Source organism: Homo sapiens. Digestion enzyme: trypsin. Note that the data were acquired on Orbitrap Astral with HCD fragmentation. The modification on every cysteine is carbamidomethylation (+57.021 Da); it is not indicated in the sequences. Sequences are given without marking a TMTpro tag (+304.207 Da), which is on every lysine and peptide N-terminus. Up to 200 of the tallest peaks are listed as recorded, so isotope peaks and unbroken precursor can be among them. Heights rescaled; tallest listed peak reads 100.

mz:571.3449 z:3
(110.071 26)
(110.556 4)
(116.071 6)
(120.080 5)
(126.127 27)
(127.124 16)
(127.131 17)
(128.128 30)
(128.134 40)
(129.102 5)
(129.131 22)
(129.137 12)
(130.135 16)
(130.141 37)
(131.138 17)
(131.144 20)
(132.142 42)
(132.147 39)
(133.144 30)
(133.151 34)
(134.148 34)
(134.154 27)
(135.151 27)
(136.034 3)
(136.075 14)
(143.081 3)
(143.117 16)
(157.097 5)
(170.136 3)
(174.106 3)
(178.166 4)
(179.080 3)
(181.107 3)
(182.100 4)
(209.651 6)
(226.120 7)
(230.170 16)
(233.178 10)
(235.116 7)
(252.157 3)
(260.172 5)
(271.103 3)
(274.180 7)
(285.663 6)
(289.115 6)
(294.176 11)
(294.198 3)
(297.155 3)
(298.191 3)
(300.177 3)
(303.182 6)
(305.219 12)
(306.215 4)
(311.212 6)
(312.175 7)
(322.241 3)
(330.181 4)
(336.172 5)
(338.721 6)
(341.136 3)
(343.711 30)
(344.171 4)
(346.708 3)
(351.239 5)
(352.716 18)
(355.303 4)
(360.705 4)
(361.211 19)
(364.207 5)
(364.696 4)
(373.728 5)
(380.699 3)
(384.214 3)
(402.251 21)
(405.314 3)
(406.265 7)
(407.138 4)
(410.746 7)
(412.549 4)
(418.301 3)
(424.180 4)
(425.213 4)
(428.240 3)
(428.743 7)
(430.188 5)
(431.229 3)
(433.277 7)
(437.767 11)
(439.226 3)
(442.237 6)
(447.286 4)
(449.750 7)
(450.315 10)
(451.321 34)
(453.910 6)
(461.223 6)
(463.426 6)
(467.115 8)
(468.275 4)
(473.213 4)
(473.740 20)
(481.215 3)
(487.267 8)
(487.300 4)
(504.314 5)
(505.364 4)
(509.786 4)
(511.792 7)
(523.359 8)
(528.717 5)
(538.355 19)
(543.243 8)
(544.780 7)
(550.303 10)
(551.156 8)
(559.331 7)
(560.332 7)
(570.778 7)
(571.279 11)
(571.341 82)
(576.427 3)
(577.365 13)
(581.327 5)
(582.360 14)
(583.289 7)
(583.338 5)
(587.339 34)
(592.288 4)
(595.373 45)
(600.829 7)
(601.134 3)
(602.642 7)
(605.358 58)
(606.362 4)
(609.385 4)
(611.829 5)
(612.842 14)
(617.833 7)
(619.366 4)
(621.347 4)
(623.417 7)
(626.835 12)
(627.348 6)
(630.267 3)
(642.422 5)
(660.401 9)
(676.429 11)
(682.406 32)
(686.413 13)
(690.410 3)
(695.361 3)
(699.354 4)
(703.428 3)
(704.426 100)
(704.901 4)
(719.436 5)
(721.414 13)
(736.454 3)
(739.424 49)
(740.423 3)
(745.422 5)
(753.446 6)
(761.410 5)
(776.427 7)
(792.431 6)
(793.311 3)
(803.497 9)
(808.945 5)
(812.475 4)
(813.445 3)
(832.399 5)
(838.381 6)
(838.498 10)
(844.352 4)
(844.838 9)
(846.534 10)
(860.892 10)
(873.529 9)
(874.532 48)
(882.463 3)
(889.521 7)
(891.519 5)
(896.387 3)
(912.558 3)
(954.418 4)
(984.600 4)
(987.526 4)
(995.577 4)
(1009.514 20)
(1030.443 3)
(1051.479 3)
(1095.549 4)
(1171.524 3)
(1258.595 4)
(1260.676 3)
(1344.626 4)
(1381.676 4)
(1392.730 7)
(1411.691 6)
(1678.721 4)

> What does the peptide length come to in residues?
Length: 12 residues.

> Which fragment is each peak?
126.127 = reporter ion, 127.124 = reporter ion, 127.131 = reporter ion, 128.128 = reporter ion, 128.134 = reporter ion, 129.102 = int(VG-28), 129.131 = reporter ion, 129.137 = reporter ion, 130.135 = reporter ion, 130.141 = reporter ion, 131.138 = reporter ion, 131.144 = reporter ion, 132.142 = reporter ion, 132.147 = reporter ion, 133.144 = reporter ion, 133.151 = reporter ion, 134.148 = reporter ion, 134.154 = reporter ion, 135.151 = reporter ion, 157.097 = int(VG), 289.115 = int(GSGS), 298.191 = y3^2, 361.211 = y5-18^2, 410.746 = y6-18^2, 433.277 = b1, 451.321 = y1, 504.314 = b2, 538.355 = y2, 577.365 = a3, 595.373 = y3, 605.358 = b3, 606.362 = b3 iso1, 676.429 = a4, 682.406 = y4, 686.413 = b4-18, 704.426 = b4, 721.414 = y5-18, 739.424 = y5, 740.423 = y5 iso1, 803.497 = b5, 838.498 = y6, 846.534 = a6, 874.532 = b6, 891.519 = y7-18

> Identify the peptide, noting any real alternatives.
QATVVAVGSGSK 99%